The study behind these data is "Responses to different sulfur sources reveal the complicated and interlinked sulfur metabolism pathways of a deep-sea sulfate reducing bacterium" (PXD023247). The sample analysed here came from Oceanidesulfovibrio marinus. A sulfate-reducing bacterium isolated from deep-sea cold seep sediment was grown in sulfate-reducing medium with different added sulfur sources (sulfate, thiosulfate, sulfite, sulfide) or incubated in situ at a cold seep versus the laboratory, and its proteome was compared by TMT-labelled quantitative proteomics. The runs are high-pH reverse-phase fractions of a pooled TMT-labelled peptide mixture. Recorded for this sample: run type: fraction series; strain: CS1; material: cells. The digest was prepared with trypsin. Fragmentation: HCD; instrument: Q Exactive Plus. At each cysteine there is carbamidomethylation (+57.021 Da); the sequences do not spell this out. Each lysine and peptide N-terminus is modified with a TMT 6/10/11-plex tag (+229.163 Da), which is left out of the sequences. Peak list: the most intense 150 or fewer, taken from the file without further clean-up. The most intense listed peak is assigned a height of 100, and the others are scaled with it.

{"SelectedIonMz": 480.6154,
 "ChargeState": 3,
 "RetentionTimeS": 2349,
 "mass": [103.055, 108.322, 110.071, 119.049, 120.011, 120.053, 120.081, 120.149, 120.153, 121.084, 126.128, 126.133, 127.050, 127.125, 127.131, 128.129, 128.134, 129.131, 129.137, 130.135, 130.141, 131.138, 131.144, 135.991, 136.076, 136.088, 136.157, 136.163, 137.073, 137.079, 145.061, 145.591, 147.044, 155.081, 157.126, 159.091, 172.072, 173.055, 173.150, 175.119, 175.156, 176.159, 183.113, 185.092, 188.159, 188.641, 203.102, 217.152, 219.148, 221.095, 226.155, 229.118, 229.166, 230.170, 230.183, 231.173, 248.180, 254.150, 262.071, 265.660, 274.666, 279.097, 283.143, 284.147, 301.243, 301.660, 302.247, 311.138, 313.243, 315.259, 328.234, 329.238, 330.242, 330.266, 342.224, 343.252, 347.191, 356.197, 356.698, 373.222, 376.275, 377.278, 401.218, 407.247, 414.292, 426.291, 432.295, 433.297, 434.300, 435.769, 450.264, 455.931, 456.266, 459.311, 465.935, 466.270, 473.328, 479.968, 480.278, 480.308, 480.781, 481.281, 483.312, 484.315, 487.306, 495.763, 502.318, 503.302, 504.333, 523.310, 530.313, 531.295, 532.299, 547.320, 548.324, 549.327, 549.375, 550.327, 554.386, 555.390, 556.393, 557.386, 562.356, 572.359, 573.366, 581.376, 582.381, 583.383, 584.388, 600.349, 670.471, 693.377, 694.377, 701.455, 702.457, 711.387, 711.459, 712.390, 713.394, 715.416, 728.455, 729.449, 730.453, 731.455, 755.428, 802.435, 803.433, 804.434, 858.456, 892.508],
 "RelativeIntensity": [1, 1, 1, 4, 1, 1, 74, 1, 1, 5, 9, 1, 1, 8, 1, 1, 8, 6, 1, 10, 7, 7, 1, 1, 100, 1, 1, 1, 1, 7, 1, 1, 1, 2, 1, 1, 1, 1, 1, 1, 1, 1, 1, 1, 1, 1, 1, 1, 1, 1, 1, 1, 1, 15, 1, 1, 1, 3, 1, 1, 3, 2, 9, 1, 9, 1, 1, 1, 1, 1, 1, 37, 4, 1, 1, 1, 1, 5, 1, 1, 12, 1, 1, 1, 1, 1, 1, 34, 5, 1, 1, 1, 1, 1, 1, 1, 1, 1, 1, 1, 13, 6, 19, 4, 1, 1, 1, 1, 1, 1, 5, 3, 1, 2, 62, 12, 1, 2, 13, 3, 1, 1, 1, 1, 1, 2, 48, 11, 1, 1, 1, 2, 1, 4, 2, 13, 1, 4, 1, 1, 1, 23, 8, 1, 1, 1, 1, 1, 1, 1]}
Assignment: VPGVFYN(deam)GK, 0.99
Mods: deamidation on N7 | Molecular formula: C63[13C]8H108N12[15N]2O17 | Calculated monoisotopic mass: 1438.8226 Da | From protein: Large ribosomal subunit protein bL25 (rplY, A0A6P1ZMI1) | Measured neutral mass: 1438.824 Da | Residues the ladder does not order: none
Peak identities:
imm(F)	120.081
imm(F) iso1	121.084
reporter	126.128
reporter	126.133
reporter	127.125
reporter	127.131
reporter	128.129
reporter	128.134
reporter	129.131
reporter	129.137
reporter	130.135
reporter	130.141
reporter	131.138
reporter	131.144
imm(Y)	136.076
internal N(deam)G-28	145.061
internal PG	155.081
internal N(deam)G	173.055
y1(2+)	188.641
y2(2+)	217.152
tag ion	230.170
tag ion iso1	231.173
internal PGV	254.150
y3(2+)	274.666
internal YN(deam)	279.097
internal FY-28	283.143
internal FY-28 iso1	284.147
a1	301.243
a1 iso1	302.247
internal FY	311.138
b1	329.238
b1 iso1	330.242
y4(2+)	356.197
y4(2+) iso1	356.698
y1	376.275
y1 iso1	377.278
internal PGVF	401.218
b2	426.291
y2	433.297
y2 iso1	434.300
b3	483.312
b3 iso1	484.315
y3-18	530.313
y3-17	531.295
y3-17 iso1	532.299
y3	548.324
y3 iso1	549.327
y3 iso2	550.327
a4	554.386
a4 iso1	555.390
a4 iso2	556.393
b4	582.381
b4 iso1	583.383
b4 iso2	584.388
y4-18	693.377
y4-18 iso1	694.377
a5	701.455
a5 iso1	702.457
y4	711.387
y4 iso1	712.390
y4 iso2	713.394
b5	729.449
b5 iso1	730.453
b5 iso2	731.455
y5	858.456
b6	892.508